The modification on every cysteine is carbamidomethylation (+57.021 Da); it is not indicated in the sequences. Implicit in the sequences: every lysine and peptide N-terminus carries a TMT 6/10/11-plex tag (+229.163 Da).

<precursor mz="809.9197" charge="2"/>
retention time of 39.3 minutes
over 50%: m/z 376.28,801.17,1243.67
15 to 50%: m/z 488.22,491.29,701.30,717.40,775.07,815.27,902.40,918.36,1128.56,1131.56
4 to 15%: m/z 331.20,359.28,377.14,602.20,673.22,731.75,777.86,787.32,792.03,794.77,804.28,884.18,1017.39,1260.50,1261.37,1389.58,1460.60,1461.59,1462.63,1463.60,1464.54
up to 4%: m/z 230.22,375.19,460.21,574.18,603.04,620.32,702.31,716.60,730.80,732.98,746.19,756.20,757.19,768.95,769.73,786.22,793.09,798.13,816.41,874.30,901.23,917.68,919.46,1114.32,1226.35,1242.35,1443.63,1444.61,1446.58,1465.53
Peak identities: 331.20 a1, 359.28 b1 or y1-NH3, 376.28 y1, 377.14 y1 M+1, 460.21 a2, 488.22 b2, 491.29 y2, 602.20 b3, 603.04 b3 M+1, 620.32 y3, 673.22 a4, 701.30 b4, 702.31 b4 M+1, 717.40 y4, 801.17 prec-H2O++, 804.28 y5, 815.27 b5, 816.41 b5 M+1, 902.40 b6, 918.36 y6, 919.46 y6 M+1, 1017.39 y7, 1128.56 b8, 1131.56 y8, 1243.67 b9, 1260.50 y9, 1261.37 y9 M+1
Sequence: EENVNSPEDK, 0.99
Modified residues: only the fixed ones; Formula: C62[13C]8H113N15[15N]2O26; Monoisotopic mass: 1617.8252 Da; Explained intensity: 76%; Backbone bonds with an ion: 9 of 9; Source protein: Transcriptional regulator ATRX (Atrx, Q61687); Species: Mus musculus; Order not shown by the fragments: none

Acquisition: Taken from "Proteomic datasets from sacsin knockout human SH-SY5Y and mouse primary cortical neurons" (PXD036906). The sample analysed here came from Mus musculus. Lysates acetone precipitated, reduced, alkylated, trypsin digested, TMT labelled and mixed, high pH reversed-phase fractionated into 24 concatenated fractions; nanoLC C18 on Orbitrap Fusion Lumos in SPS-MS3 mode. The sample was digested using trypsin. Fragmented by CID. Low-resolution MS/MS; allow 0.5 m/z on fragment masses.